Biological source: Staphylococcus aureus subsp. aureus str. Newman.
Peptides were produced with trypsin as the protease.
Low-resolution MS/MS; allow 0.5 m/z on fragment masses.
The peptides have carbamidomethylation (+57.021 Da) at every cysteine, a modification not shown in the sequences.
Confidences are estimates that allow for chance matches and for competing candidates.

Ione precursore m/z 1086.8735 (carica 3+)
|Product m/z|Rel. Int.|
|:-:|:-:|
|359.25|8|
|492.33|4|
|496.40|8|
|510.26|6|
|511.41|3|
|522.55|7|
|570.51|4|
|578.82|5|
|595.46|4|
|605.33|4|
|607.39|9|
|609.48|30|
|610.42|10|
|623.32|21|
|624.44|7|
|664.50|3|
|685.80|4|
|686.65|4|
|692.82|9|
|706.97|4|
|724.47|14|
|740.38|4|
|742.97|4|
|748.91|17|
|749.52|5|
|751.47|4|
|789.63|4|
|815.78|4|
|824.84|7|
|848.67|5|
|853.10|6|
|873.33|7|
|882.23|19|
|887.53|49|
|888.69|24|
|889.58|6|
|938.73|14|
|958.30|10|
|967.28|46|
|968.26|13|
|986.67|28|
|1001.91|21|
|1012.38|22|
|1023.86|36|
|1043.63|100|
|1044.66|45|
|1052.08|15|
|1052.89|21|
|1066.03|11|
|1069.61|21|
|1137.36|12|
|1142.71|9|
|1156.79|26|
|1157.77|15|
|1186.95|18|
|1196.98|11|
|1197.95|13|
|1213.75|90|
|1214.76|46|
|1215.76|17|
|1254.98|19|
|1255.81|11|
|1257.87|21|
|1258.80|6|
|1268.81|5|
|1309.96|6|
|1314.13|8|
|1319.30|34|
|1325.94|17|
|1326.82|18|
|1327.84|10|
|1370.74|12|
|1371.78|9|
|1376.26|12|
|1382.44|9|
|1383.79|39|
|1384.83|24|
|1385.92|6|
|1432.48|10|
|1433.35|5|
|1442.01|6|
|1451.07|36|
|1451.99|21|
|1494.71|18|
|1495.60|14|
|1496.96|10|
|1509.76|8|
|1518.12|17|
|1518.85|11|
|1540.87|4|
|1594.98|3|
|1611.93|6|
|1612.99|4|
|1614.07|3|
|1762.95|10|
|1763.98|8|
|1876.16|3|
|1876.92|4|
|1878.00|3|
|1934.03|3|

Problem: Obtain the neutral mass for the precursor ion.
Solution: Taking the proton mass 1.00728 off the m/z and then multiplying by 3 gives 3257.599 Da.

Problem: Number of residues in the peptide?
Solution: Its length is 29 residues.

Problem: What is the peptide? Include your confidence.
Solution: SHGDLIKDFEDINYDLGIGLGVYDIHSPR (confidence 0.99)

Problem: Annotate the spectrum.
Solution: 1043.63 = y9, 1213.75 = y11, 887.53 = y7, 1214.76 = y11 13C, 967.28 = b17++, 1044.66 = y9 13C, 1383.79 = y13, 1023.86 = b18++, 1451.07 = b26++, 609.48 = y5, 986.67 = y8, 1156.79 = y10, 1384.83 = y13 13C, 888.69 = y7 13C, 1012.38 = y27+++, 1257.87 = b11, 1001.91 = y18++, 623.32 = b6, 882.23 = b15++, 1254.98 = y22++, 1186.95 = b22++, 1326.82 = y12, 1494.71 = b27++, 1325.94 = b24++, 748.91 = y14++, 1518.12 = y27++, 1052.08 = b19++, 1157.77 = y10 13C, 724.47 = y6, 938.73 = b16++, 1137.36 = b21++, 1370.74 = b12, 958.30 = b17-H2O++, 1762.95 = b15, 610.42 = y5 13C, 1327.84 = y12 13C, 1496.96 = y14, 607.39 = y11++, 1142.71 = b10, 1371.78 = b12 13C, 1382.44 = b25++, 692.82 = y13++, 1763.98 = b15 13C, 359.25 = y3, 496.40 = y4, 624.44 = b6 13C, 824.84 = b14++, 522.55 = y9++, 1611.93 = y15, 1258.80 = b11 13C, 1442.01 = b26-H2O++, 510.26 = b5, 848.67 = b8-H2O, 578.82 = y10++, 1612.99 = y15 13C, 605.33 = b6-H2O, 595.46 = a6, 742.97 = b13++, 751.47 = b7, 492.33 = b5-H2O, 1876.16 = b16, 1594.98 = y15-NH3

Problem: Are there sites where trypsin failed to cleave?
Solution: 1 skipped, after K7.

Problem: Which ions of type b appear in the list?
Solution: b5, b6, b7, b10, b11, b12, b13, b14, b15, b16, b17, b18, b19, b21, b22, b24, b25, b26 and b27.